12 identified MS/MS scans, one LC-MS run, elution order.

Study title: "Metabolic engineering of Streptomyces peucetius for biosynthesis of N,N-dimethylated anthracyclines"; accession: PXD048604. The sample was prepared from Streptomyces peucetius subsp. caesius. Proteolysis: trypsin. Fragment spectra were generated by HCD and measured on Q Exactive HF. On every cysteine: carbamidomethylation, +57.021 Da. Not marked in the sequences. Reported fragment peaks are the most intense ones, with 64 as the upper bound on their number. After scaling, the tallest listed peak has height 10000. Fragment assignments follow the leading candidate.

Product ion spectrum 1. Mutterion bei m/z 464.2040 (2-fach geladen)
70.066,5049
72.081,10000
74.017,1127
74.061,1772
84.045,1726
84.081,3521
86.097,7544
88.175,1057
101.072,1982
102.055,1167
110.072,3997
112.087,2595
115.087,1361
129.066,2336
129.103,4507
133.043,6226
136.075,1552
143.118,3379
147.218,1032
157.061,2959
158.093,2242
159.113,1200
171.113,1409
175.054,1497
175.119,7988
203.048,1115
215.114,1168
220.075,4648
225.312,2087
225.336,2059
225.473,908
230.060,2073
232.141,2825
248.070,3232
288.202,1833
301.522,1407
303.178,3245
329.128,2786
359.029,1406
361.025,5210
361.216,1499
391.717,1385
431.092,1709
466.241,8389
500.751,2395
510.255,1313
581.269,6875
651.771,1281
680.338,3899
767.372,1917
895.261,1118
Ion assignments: y1 at 175.119; y2 at 232.141; y3 at 303.178; y4 at 466.241; y5 at 581.269; y6 at 680.338; y7 at 767.372; b2 at 248.070; y1-NH3 at 158.093; y2-NH3 at 215.114; b2-H2O at 230.060; b3-H2O at 329.128; a1 at 133.043; a2 at 220.075; internal AG-CO at 101.072; internal AG at 129.066; imm(V) at 72.081; imm(R-NH3) at 112.087; imm(Y) at 136.075
Rank 1: CSVDYAGR
Posterior probability: 99%
Not ruled out: none found

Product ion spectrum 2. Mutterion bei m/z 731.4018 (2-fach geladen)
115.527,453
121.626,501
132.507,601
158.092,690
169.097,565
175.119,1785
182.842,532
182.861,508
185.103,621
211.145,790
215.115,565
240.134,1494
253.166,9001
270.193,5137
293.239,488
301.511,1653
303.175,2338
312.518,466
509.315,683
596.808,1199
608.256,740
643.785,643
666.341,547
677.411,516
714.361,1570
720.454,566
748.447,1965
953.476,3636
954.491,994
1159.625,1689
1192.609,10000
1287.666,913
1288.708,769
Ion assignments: y1 at 175.119; y3 at 303.175; y8 at 714.361; y11 at 953.476; y14 at 1192.609; y14 2+ at 596.808; b2 at 270.193; b5 at 509.315; b7 at 677.411; b8 at 748.447; b13 at 1159.625; b15 at 1287.666; y1-NH3 at 158.092; y2-NH3 at 215.115; y15-NH3 2+ at 666.341; b2-NH3 at 253.166; a8 at 720.454; internal PA at 169.097; internal PAA at 240.134
Rank 1: IRPAAPAAPGAGEAGR
Posterior probability: 90%
Not ruled out: none found

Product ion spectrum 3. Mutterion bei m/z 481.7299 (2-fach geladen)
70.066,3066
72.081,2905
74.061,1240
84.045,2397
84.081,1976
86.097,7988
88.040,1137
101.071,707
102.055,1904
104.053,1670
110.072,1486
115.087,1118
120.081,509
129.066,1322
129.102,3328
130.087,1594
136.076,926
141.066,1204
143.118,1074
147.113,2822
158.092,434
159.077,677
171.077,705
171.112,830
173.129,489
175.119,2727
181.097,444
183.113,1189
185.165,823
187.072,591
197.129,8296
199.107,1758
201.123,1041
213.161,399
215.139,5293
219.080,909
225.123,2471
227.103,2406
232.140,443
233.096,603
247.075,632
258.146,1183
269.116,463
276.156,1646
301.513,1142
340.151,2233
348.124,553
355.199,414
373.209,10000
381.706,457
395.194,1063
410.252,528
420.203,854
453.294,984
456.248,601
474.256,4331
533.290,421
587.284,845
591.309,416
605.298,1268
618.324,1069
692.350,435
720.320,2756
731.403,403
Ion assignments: y1 at 147.113; y2 at 276.156; y3 at 373.209; y4 at 474.256; y5 at 605.298; y6 at 720.320; y1-H2O at 129.102; y1-NH3 at 130.087; y2-H2O at 258.146; y3-H2O at 355.199; y4-H2O at 456.248; y5-H2O at 587.284; b2-H2O at 225.123; b3-H2O at 340.151; a1 at 102.055; a2 at 215.139; internal TP-CO at 171.112; internal TP-H2O at 181.097; internal TP at 199.107; internal DM-CO at 219.080; internal PE at 227.103; internal MT at 233.096; internal DM at 247.075; internal DMT at 348.124; imm(P) at 70.066; imm(T) at 74.061; imm(E-H2O) at 84.045; imm(K-NH3) at 84.081; imm(L/I) at 86.097; imm(D) at 88.040; imm(M) at 104.053
Rank 1: ELDMTPEK
Posterior probability: 99%
Not ruled out: none found

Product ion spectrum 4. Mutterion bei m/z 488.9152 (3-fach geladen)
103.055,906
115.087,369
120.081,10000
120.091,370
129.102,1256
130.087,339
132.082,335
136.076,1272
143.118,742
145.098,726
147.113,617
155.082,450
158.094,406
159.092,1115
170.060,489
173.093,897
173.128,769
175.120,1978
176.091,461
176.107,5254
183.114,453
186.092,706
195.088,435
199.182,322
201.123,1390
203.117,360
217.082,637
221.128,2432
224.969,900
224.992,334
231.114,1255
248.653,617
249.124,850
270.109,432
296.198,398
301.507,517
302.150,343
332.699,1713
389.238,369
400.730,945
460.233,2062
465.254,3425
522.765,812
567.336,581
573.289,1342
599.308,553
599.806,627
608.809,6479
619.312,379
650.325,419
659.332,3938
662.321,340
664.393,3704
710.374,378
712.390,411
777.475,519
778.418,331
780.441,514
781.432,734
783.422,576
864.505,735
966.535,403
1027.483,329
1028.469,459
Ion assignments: y1 at 175.120; y4 at 460.233; y7 2+ at 400.730; y8 2+ at 465.254; y9 2+ at 522.765; y10 2+ at 573.289; y11 2+ at 608.809; y12 2+ at 659.332; b2 at 249.124; y1-NH3 at 158.094; y5-NH3 at 599.308; y6-NH3 at 712.390; y7-NH3 at 783.422; y11-H2O 2+ at 599.806; y12-H2O 2+ at 650.325; b2-H2O at 231.114; b3-H2O at 302.150; a2 at 221.128; internal TA-CO at 145.098; internal TA-H2O at 155.082; internal TA at 173.093; internal TD at 217.082; imm(F) at 120.081
Rank 1: FTATDEALRPMGR
Posterior probability: 99%
Not ruled out: none found

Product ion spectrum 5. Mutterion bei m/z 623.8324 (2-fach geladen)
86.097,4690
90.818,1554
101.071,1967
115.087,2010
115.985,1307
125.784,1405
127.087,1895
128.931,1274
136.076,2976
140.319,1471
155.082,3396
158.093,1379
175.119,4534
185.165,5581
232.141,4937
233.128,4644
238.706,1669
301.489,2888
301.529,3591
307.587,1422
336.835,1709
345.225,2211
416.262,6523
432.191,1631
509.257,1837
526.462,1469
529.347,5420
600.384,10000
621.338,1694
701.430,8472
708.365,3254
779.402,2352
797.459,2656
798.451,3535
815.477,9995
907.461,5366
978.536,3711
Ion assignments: y1 at 175.119; y2 at 232.141; y3 at 345.225; y4 at 416.262; y5 at 529.347; y6 at 600.384; y7 at 701.430; y8 at 815.477; y9 at 978.536; b5 at 432.191; y1-NH3 at 158.093; y8-H2O at 797.459; y8-NH3 at 798.451; internal GP-CO at 127.087; internal GP at 155.082; imm(L/I) at 86.097; imm(Y) at 136.076
Rank 1: GGGPYNTAIALGR
Posterior probability: 99%
Not ruled out: none found
Further peaks fit a co-eluting peptide: VIQGAASGEFLR [z=2] - y5 at 621.338; y6 at 708.365; y7 at 779.402; y9 at 907.461

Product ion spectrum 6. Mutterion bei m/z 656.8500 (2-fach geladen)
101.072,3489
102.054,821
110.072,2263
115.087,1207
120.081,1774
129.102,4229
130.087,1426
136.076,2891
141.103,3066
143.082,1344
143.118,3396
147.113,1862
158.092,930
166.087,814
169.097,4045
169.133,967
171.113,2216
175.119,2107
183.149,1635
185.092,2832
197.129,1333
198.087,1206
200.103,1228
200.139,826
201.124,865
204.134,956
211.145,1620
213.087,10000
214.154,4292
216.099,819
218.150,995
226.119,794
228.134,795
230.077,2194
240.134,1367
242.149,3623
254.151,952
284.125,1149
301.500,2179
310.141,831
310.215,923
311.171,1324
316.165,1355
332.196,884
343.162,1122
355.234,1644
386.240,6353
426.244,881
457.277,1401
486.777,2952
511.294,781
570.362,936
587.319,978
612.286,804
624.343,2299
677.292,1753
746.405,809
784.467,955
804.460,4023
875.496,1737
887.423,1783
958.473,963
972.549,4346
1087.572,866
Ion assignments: y1 at 147.113; y2 at 218.150; y4 at 386.240; y5 at 457.277; y6 at 570.362; y8 at 804.460; y9 at 875.496; y10 at 972.549; y10 2+ at 486.777; y11 at 1087.572; b3 at 226.119; y1-H2O at 129.102; y1-NH3 at 130.087; y2-H2O at 200.139; y2-NH3 at 201.124; a2 at 101.072; internal APA at 240.134; internal APD at 284.125; internal PDP at 310.141; internal APAA at 311.171; internal PAF at 316.165; internal PAFSLA at 587.319; imm(F) at 120.081
Rank 1: GAPDPAFSLAPAAK
Posterior probability: 99%
Not ruled out: none found

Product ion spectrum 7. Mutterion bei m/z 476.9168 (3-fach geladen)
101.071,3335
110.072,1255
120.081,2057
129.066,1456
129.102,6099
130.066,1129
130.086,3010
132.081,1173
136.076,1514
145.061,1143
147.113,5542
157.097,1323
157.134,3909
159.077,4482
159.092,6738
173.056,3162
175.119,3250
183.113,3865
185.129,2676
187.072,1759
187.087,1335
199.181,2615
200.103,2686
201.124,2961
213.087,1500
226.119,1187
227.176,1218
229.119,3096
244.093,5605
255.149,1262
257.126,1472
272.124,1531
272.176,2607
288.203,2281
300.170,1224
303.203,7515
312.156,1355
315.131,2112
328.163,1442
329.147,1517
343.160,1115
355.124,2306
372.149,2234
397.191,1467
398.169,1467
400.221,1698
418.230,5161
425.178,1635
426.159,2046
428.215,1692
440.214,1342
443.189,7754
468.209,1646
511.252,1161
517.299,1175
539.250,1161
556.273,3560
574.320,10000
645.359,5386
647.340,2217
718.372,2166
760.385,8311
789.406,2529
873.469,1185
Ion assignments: y1 at 147.113; y3 at 303.203; y4 at 418.230; y5 at 517.299; y6 at 574.320; y7 at 645.359; y8 at 760.385; y9 at 873.469; b2 at 173.056; b3 at 244.093; b4 at 372.149; b5 at 443.189; b6 at 556.273; y1-H2O at 129.102; y1-NH3 at 130.086; y4-H2O at 400.221; b4-NH3 at 355.124; b5-H2O at 425.178; b5-NH3 at 426.159; b6-NH3 at 539.250; a2 at 145.061; internal GA at 129.066; internal GV at 157.097; internal AL-CO at 157.134; internal DA-CO at 159.077; internal AL at 185.129; internal DA at 187.072; internal LI-CO at 199.181; internal AQ at 200.103; internal ID-CO at 201.124; internal LI at 227.176; internal ID at 229.119; internal GAQ at 257.126; internal GVD at 272.124; internal GAQA at 328.163; internal GVDG at 329.147; internal DAGV at 343.160; imm(Q) at 101.071
Rank 1: DGAQALIDAGVDGVK
Posterior probability: 99%
Not ruled out: none found

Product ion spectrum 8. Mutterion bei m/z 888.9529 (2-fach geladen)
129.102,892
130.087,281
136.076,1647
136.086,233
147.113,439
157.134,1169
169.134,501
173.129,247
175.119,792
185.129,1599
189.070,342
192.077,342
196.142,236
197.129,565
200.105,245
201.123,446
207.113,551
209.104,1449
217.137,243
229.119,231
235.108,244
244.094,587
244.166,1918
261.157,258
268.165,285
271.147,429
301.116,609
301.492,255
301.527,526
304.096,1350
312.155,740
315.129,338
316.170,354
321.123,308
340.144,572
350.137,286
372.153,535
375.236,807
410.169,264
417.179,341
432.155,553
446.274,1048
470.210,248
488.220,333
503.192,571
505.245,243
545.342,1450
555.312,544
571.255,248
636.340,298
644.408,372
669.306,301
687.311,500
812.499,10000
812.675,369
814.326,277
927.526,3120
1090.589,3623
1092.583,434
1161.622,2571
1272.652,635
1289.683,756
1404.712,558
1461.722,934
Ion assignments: y1 at 175.119; y3 at 375.236; y4 at 446.274; y5 at 545.342; y6 at 644.408; y8 at 812.499; y9 at 927.526; y10 at 1090.589; y11 at 1161.622; y12 at 1289.683; y13 at 1404.712; y14 at 1461.722; b2 at 185.129; b3 at 316.170; b5 at 488.220; b7 at 687.311; y12-NH3 at 1272.652; y12-H2O 2+ at 636.340; b5-H2O at 470.210; b7-H2O at 669.306; a2 at 157.134; internal SI-CO at 173.129; internal MG at 189.070; internal QA at 200.105; internal SI at 201.123; internal AY-CO at 207.113; internal AY at 235.108; internal DQ at 244.094; internal PAV at 268.165; internal GDQ at 301.116; internal MGD at 304.096; internal DQA at 315.129; internal AYD at 350.137; internal GDQA at 372.153; internal LMGD at 417.179; internal MGDQ at 432.155; imm(Y) at 136.076
Rank 1: ALMGDQAYDPAVVASIR
Posterior probability: 99%
Not ruled out: none found

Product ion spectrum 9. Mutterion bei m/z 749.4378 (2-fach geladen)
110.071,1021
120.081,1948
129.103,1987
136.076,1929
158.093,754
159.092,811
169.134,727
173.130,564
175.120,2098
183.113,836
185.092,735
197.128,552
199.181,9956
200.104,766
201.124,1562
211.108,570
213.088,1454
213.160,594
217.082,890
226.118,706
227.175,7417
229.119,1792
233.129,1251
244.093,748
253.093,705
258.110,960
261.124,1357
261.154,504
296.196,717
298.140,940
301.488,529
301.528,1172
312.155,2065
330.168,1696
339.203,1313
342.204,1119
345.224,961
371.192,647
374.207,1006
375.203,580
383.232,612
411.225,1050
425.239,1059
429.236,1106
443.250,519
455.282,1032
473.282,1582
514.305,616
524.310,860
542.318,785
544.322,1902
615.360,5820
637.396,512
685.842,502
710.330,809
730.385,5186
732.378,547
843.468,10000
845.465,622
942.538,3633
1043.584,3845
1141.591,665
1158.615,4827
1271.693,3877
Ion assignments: y1 at 175.120; y3 at 345.224; y4 at 473.282; y5 at 544.322; y6 at 615.360; y7 at 730.385; y8 at 843.468; y9 at 942.538; y10 at 1043.584; y11 at 1158.615; y12 at 1271.693; b2 at 227.175; b4 at 455.282; y1-NH3 at 158.093; y11-NH3 at 1141.591; b6-H2O at 637.396; a2 at 199.181; internal TV-CO at 173.130; internal TV-H2O at 183.113; internal AQ at 200.104; internal TV at 201.124; internal VL at 213.160; internal DT at 217.082; internal LD at 229.119; internal DAA at 258.110; internal LDT-H2O at 312.155; internal LDT at 330.168; internal LLD at 342.204; internal LDAA at 371.192; internal LDTV at 429.236; internal LLDT at 443.250
Rank 1: LLLDTVLDAAQGLR
Posterior probability: 99%
Not ruled out: none found

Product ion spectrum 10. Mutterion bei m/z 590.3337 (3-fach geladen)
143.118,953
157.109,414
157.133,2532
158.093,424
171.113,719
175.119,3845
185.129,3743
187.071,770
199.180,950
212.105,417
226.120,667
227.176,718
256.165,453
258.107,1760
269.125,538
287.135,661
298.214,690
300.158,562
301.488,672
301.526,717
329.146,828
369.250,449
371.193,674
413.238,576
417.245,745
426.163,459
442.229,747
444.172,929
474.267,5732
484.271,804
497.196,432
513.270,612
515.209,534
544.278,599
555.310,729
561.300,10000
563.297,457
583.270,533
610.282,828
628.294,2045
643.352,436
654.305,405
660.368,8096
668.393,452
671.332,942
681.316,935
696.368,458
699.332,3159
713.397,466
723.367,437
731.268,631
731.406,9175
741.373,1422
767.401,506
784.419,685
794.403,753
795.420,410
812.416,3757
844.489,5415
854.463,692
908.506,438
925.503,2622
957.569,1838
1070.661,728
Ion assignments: y1 at 175.119; y3 at 417.245; y4 at 474.267; y5 at 561.300; y6 at 660.368; y7 at 731.406; y8 at 844.489; y9 at 957.569; y10 at 1070.661; b2 at 185.129; b3 at 256.165; b5 at 442.229; b6 at 513.270; b7 at 628.294; b8 at 699.332; b9 at 812.416; b10 at 925.503; y1-H2O at 157.109; y1-NH3 at 158.093; y2-NH3 at 287.135; y5-NH3 at 544.278; y7-H2O at 713.397; y16-NH3 2+ at 784.419; b7-H2O at 610.282; b8-H2O at 681.316; b9-H2O at 794.403; a2 at 157.133; a8 at 671.332; internal AV-CO at 143.118; internal AV at 171.113; internal GE at 187.071; internal LL-CO at 199.180; internal LL at 227.176; internal AGE at 258.107; internal ALL at 298.214; internal DAL at 300.158; internal AAGE at 329.146; internal ADAL at 371.193; internal DALL at 413.238
Rank 1: LAAGEADALLLAVSGLER
Posterior probability: 99%
Not ruled out: none found

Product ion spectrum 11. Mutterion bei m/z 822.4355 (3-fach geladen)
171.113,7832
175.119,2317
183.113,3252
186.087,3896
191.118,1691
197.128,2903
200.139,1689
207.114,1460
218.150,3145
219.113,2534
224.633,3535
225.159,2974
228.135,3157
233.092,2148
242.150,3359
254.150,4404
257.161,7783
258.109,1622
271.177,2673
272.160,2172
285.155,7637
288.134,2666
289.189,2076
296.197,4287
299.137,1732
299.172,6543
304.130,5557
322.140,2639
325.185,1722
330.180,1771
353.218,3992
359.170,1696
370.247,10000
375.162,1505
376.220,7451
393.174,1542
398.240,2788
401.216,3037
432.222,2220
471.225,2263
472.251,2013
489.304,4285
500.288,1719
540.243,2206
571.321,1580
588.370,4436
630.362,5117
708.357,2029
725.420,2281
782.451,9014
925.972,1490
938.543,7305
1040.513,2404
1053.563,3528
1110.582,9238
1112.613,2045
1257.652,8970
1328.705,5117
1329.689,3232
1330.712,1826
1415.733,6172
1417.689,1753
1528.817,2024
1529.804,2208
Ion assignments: y2 at 218.150; y3 at 289.189; y4 at 376.220; y5 at 489.304; y6 at 588.370; y7 at 725.420; y8 at 782.451; y10 at 938.543; y11 at 1053.563; y12 at 1110.582; y13 at 1257.652; y14 at 1328.705; y15 at 1415.733; y15 2+ at 708.357; y16 at 1528.817; b2 at 171.113; b3 at 242.150; b4 at 299.172; b5 at 398.240; y2-H2O at 200.139; y3-H2O at 271.177; y3-NH3 at 272.160; a5 at 370.247; internal GAG at 186.087; internal FA-CO at 191.118; internal FA at 219.113; internal AGV at 228.135; internal GAGV at 285.155; internal AYS-H2O at 304.130; internal AYS at 322.140; internal AYSA at 393.174
Rank 1: LGAGVFAYSALSAFGDGVGHVISAAK
Posterior probability: 99%
Not ruled out: none found

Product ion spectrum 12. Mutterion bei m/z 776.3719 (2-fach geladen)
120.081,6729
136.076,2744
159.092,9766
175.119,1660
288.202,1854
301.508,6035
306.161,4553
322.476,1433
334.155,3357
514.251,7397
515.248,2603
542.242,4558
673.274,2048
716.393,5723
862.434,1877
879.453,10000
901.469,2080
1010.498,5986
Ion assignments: y1 at 175.119; y2 at 288.202; y6 at 716.393; y7 at 879.453; y8 at 1010.498; b4 at 542.242; b5 at 673.274; y7-NH3 at 862.434; internal FW-CO at 306.161; internal FW at 334.155; imm(F) at 120.081; imm(Y) at 136.076; imm(W) at 159.092
Rank 1: [Gln->pyro-Glu]-QPFWMYGLEELR
Posterior probability: 90%
Not ruled out: none found